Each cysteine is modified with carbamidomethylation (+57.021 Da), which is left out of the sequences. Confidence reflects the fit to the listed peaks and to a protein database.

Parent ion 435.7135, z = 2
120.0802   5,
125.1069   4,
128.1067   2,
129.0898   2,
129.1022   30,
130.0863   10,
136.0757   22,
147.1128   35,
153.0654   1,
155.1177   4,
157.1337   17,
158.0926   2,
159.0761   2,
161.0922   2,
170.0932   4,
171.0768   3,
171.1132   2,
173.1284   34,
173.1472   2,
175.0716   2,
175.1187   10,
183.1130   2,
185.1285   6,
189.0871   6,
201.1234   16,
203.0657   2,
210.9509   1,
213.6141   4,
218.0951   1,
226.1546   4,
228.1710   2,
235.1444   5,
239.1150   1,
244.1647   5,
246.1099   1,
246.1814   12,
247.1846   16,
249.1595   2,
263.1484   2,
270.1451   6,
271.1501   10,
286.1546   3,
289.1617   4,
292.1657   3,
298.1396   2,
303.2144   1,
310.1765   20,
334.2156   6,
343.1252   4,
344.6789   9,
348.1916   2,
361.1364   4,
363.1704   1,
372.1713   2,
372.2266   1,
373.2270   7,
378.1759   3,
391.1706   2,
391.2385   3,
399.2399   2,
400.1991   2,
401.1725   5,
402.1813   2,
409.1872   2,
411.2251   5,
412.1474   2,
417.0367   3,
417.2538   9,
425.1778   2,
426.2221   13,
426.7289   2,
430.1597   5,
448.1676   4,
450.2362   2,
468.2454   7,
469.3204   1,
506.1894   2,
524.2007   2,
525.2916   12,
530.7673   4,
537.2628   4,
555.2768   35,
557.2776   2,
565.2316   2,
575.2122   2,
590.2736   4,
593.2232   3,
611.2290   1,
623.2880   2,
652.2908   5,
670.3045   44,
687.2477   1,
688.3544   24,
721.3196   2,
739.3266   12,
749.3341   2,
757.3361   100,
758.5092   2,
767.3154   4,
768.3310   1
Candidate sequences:
1. LSDSGTYK [firm]
PTMs: none
Chemical formula: C37H59N9O15
Theoretical neutral mass: 869.4131 Da
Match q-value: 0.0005
Measured neutral mass: 869.412 Da
Residues the ladder does not order: none
Interpreted peaks:
| m/z | ion |
|---|---|
| 147.1128 | y1 |
| 310.1765 | y2 |
| 411.2251 | y3 |
| 468.2454 | y4 |
| 555.2768 | y5 |
| 670.3045 | y6 |
| 757.3361 | y7 |
| 201.1234 | b2 |
| 129.1022 | y1-18 |
| 130.0863 | y1-17 |
| 292.1657 | y2-18 |
| 450.2362 | y4-18 |
| 537.2628 | y5-18 |
| 652.2908 | y6-18 |
| 739.3266 | y7-18 |
| 183.1130 | b2-18 |
| 298.1396 | b3-18 |
| 173.1284 | a2 |
| 159.0761 | int GT |
| 175.0716 | int SD-28 |
| 203.0657 | int SD |
| 246.1099 | int SGT |
| 361.1364 | int DSGT |
| 136.0757 | immonium Y |

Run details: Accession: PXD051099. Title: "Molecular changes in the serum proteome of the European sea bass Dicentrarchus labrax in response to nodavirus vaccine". In terms of species, the sample is from Dicentrarchus labrax. Sample details: material: blood serum. The proteins had been digested by trypsin. The spectra were recorded on Orbitrap Exploris 480.